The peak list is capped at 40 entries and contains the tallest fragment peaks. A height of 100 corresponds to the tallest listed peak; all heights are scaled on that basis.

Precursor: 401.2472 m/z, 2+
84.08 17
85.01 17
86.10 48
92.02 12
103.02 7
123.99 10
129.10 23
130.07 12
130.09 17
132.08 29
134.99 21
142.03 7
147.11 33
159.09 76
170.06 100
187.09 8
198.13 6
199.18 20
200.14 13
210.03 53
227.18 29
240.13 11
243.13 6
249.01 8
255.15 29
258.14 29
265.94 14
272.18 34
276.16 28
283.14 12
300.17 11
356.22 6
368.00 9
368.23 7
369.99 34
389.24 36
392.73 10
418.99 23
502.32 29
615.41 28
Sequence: GNKLLEK
Estimated confidence: confident
Molecular formula: C35H64N10O11; From protein: Ribosomal RNA processing protein 1 homolog B (RRP1B, Q14684); Measured neutral mass: 800.480 Da; Order not fixed by the main ion series: G1-K3
Ions assigned:
84.08 17 imm(K-NH3)
85.01 17 n/a
86.10 48 imm(L/I)
92.02 12 n/a
103.02 7 n/a
123.99 10 n/a
129.10 23 y1-H2O
130.07 12 n/a
130.09 17 y1-NH3
132.08 29 n/a
134.99 21 n/a
142.03 7 n/a
147.11 33 y1
159.09 76 n/a
170.06 100 n/a
187.09 8 n/a
198.13 6 n/a
199.18 20 n/a
200.14 13 n/a
210.03 53 n/a
227.18 29 n/a
240.13 11 n/a
243.13 6 n/a
249.01 8 n/a
255.15 29 n/a
258.14 29 y2-H2O
265.94 14 n/a
272.18 34 n/a
276.16 28 y2
283.14 12 n/a
300.17 11 n/a
356.22 6 LLE internal
368.00 9 n/a
368.23 7 n/a
369.99 34 n/a
389.24 36 y3
392.73 10 parent-NH3++
418.99 23 n/a
502.32 29 y4
615.41 28 n/a

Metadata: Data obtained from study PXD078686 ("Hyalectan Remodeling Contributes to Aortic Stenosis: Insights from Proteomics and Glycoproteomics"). The sample was prepared from Homo sapiens. Conditions of this sample: material: aortic valve leaflet; extract: 4 M guanidine hydrochloride extract (core matrisome), deglycosylated. Protease: trypsin. How were the spectra acquired? On Q Exactive HF, using HCD.